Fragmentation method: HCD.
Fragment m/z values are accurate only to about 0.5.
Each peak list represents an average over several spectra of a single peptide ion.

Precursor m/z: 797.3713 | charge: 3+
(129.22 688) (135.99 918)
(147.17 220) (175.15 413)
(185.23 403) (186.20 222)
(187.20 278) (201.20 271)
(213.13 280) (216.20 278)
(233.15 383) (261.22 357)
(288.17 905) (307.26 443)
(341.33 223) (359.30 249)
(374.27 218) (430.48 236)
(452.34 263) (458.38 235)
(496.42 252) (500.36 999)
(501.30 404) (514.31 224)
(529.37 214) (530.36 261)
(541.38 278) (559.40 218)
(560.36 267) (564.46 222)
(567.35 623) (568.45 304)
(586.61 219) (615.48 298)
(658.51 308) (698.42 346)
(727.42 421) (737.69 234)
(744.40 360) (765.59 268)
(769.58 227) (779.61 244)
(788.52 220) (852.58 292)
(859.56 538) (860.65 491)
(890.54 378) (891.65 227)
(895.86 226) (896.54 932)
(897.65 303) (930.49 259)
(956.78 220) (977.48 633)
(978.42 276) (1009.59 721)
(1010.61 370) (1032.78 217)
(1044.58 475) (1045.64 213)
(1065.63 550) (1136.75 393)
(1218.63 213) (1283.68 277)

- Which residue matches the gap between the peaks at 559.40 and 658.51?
  They sit 99.11 apart, and that matches valine (V) (residue mass 99.07).

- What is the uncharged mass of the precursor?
  The calculation (m/z − 1.00728) × 3 returns 2389.092 Da.

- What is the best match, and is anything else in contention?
  VTGTAEVPYLADENADEDPDLR
Est. probability: 99%

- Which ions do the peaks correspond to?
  [(175.15, "y1"), (288.17, "y2"), (500.36, "y4"), (615.48, "y5"), (744.40, "y6"), (859.56, "y7"), (930.49, "y8"), (1044.58, "y9"), (201.20, "b2"), (359.30, "b4"), (559.40, "b6"), (658.51, "b7"), (341.33, "b4-H2O"), (541.38, "b6-H2O"), (430.48, "b5 or y7(2+)"), (135.99, "immonium Y"), (501.30, "y4 isotope"), (1045.64, "y9 isotope")]

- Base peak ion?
  mz=500.36; ion=y4; description=the last 4 residues (PDLR), charge 1+